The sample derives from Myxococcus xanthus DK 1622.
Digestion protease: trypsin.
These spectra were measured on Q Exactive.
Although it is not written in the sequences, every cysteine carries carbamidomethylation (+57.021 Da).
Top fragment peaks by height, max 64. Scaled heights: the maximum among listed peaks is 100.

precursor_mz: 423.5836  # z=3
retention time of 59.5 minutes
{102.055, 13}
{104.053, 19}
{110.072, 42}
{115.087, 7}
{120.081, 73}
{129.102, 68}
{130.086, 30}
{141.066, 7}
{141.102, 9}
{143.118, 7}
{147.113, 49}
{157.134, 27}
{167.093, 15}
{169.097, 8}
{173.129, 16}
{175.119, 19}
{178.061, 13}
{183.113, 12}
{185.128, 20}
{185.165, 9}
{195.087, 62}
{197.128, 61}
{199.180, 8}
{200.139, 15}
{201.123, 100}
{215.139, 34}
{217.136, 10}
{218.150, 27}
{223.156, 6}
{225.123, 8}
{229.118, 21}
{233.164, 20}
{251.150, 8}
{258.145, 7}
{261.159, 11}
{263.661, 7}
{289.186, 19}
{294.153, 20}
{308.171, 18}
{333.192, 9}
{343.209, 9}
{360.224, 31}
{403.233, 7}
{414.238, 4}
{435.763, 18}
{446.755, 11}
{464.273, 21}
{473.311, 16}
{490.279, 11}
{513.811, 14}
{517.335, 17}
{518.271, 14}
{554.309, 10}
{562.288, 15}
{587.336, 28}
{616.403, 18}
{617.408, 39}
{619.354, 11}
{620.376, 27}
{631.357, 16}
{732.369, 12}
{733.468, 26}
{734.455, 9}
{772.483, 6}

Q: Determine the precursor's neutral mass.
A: 1267.729 Da, i.e. (m/z − 1.00728) × 3.

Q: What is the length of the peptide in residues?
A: Number of residues: 12.

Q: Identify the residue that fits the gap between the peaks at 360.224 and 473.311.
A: Between the peaks lies a gap of 113.087, matching leucine or isoleucine (L/I), for which the residue mass is 113.084.

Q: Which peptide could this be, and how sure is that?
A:
  ELVGHLFIAAAK - 0.99

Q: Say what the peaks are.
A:
102.055: a1
110.072: imm(H)
120.081: imm(F)
129.102: y1-H2O
130.086: y1-NH3
147.113: y1
157.134: int(IA-CO)
167.093: int(GH-CO)
185.128: int(IA)
195.087: int(GH)
200.139: y2-H2O
201.123: y2-NH3
215.139: a2
218.150: y2
223.156: int(HL-CO)
225.123: b2-H2O
233.164: int(LF-CO)
251.150: int(HL)
261.159: int(LF)
289.186: y3
308.171: int(GHL)
360.224: y4
403.233: int(FIAA)
435.763: y8 2+
464.273: y9 2+
473.311: y5
513.811: y10 2+
518.271: b5-H2O
620.376: y6
631.357: b6-H2O
733.468: y7

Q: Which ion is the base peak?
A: That peak, m/z 201.123, is y2-NH3: the last 2 residues (AK), charge 1+ after loss of ammonia.

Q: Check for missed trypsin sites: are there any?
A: None.

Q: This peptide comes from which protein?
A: HIT domain protein (MXAN_6566, Q1CY35), residues 59 to 70.

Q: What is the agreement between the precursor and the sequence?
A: The m/z calculates to 423.5836, so the error is +0.1 ppm.